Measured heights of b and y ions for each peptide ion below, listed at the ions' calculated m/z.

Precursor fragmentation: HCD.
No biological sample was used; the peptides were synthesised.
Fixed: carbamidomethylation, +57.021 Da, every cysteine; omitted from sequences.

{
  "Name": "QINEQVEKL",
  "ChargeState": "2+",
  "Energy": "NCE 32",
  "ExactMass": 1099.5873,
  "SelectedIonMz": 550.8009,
  "mz": [132.102, 242.150, 260.197, 389.239, 485.254, 488.308, 613.294, 616.366, 745.409, 859.452, 972.536],
  "intensity": [24, 24, 94, 41, 27, 30, 7, 22, 21, 100, 12],
  "ion": ["y1", "b2", "y2", "y3", "b8++", "y4", "b5", "y5", "y6", "y7", "y8"]
}

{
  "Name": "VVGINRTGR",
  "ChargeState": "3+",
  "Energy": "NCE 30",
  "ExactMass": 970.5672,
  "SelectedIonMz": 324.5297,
  "mz": [175.119, 199.144, 232.140, 302.170, 333.188, 358.712, 387.222, 436.757, 716.416],
  "intensity": [18, 4, 3, 3, 6, 3, 100, 52, 2],
  "ion": ["y1", "b2", "y2", "y5++", "y3", "y6++", "y7++", "y8++", "y6"]
}

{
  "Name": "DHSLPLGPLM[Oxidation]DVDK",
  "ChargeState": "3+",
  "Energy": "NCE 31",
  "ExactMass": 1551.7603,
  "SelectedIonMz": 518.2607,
  "mz": [147.113, 253.093, 262.140, 275.635, 340.125, 360.687, 361.208, 409.214, 417.207, 445.718, 453.209, 476.235, 550.262, 623.271, 663.346, 720.367, 736.355, 833.407, 890.429, 1003.513],
  "intensity": [23, 21, 12, 20, 22, 6, 8, 3, 100, 31, 97, 16, 47, 37, 12, 38, 38, 38, 53, 2],
  "ion": ["y1", "b2", "y2", "b5++", "b3", "b7++", "y3", "b8++", "y7++", "y8++", "b4", "y4", "b5", "y5", "b6", "b7", "y6", "y7", "y8", "y9"]
}

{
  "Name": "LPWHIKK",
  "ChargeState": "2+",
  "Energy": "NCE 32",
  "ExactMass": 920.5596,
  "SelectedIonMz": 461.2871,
  "mz": [147.113, 211.144, 263.179, 275.208, 356.219, 388.292, 404.745, 525.351, 534.282, 647.366, 711.430, 775.461, 808.483],
  "intensity": [18, 7, 1, 10, 7, 9, 100, 27, 21, 4, 34, 2, 31],
  "ion": ["y1", "b2", "y4++", "y2", "y5++", "y3", "y6++", "y4", "b4", "b5", "y5", "b6", "y6"]
}

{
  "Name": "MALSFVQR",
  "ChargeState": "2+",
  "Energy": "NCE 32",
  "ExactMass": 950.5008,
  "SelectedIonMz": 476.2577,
  "mz": [175.119, 203.085, 275.161, 303.178, 316.169, 375.219, 402.246, 403.201, 549.314, 636.346, 749.430, 820.468],
  "intensity": [12, 57, 2, 6, 9, 2, 15, 2, 32, 100, 84, 50],
  "ion": ["y1", "b2", "y4++", "y2", "b3", "y6++", "y3", "b4", "y4", "y5", "y6", "y7"]
}

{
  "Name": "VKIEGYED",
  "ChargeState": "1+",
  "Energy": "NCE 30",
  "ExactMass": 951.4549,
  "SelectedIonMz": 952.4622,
  "mz": [228.171, 263.087, 341.255, 470.297, 527.319, 612.215, 690.382, 725.299, 819.425],
  "intensity": [100, 48, 71, 71, 40, 50, 82, 48, 87],
  "ion": ["b2", "y2", "b3", "b4", "b5", "y5", "b6", "y6", "b7"]
}

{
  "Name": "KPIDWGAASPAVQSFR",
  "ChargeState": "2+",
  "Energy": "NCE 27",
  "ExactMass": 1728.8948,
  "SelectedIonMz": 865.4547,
  "mz": [175.119, 226.155, 339.239, 409.219, 454.266, 537.278, 640.345, 697.367, 768.404, 801.407, 804.436, 839.441, 891.468, 926.473, 962.505, 1033.542, 1090.564, 1094.563, 1193.631, 1276.643, 1391.670, 1504.754, 1601.807],
  "intensity": [12, 20, 34, 9, 65, 16, 50, 12, 34, 58, 49, 23, 54, 31, 47, 30, 100, 5, 6, 88, 68, 25, 21],
  "ion": ["y1", "b2", "b3", "y3", "b4", "y4", "b5", "b6", "b7", "y15++", "y7", "b8", "y8", "b9", "y9", "y10", "y11", "b11", "b12", "y12", "y13", "y14", "y15"]
}

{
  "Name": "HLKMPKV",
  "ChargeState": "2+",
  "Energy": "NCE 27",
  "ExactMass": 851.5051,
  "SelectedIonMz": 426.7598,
  "mz": [118.086, 246.181, 251.150, 304.173, 343.234, 368.220, 379.245, 474.274, 510.286, 602.369, 607.338, 715.453],
  "intensity": [3, 6, 26, 7, 23, 100, 3, 6, 10, 20, 3, 16],
  "ion": ["y1", "y2", "b2", "b5++", "y3", "b6++", "b3", "y4", "b4", "y5", "b5", "y6"]
}

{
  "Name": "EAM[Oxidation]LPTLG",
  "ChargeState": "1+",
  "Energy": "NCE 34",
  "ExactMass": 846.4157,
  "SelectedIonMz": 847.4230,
  "mz": [189.123, 201.087, 290.171, 348.122, 387.224, 461.206, 500.308, 659.307],
  "intensity": [9, 5, 6, 100, 74, 9, 13, 5],
  "ion": ["y2", "b2", "y3", "b3", "y4", "b4", "y5", "b6"]
}

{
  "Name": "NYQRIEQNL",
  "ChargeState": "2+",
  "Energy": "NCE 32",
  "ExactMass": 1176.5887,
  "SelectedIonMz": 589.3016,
  "mz": [132.102, 246.145, 278.114, 281.640, 374.203, 402.704, 406.172, 466.733, 523.754, 562.273, 675.357, 772.431, 804.400, 900.490, 932.458, 1046.501, 1063.553],
  "intensity": [17, 28, 20, 1, 4, 6, 9, 8, 4, 49, 28, 26, 100, 69, 86, 30, 5],
  "ion": ["y1", "y2", "b2", "b4++", "y3", "b6++", "b3", "b7++", "b8++", "b4", "b5", "y6", "b6", "y7", "b7", "b8", "y8"]
}

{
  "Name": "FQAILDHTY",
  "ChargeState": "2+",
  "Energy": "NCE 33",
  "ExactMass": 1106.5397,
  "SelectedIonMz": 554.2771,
  "mz": [182.081, 276.134, 283.129, 347.171, 381.195, 420.188, 460.255, 535.215, 648.299, 761.383, 832.420, 960.479],
  "intensity": [5, 100, 10, 39, 5, 33, 3, 20, 25, 16, 46, 2],
  "ion": ["y1", "b2", "y2", "b3", "y6++", "y3", "b4", "y4", "y5", "y6", "y7", "y8"]
}

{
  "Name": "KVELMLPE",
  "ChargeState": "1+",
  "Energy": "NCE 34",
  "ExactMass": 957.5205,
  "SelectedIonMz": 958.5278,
  "mz": [228.171, 245.113, 357.213, 358.197, 470.297, 601.338, 714.422, 811.475],
  "intensity": [6, 37, 24, 9, 33, 76, 100, 4],
  "ion": ["b2", "y2", "b3", "y3", "b4", "b5", "b6", "b7"]
}

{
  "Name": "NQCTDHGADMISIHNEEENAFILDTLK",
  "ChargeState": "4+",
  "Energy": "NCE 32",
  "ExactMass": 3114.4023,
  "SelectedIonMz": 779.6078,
  "mz": [147.113, 243.109, 260.197, 351.723, 361.245, 403.139, 476.271, 500.183, 589.356, 702.440, 756.308, 836.912, 847.854, 849.508, 893.455, 912.375, 920.545, 958.441, 976.897, 990.440, 993.513, 999.358, 1034.588, 1041.418, 1059.033, 1098.439, 1130.399, 1133.958, 1163.631, 1180.576, 1243.483, 1421.716, 1535.759],
  "intensity": [19, 24, 16, 4, 28, 4, 36, 8, 100, 84, 9, 11, 5, 61, 3, 11, 12, 11, 12, 5, 4, 12, 8, 27, 4, 29, 9, 21, 6, 7, 6, 7, 5],
  "ion": ["y1", "b2", "y2", "y6++", "y3", "b3", "y4", "b9++", "y5", "y6", "b20+++", "y14++", "b15++", "y7", "y15++", "b16++", "y8", "y25+++", "b17++", "b26+++", "y17++", "b9", "y9", "b18++", "y18++", "b19++", "b10", "b20++", "y10", "y21++", "b11", "y12", "y13"]
}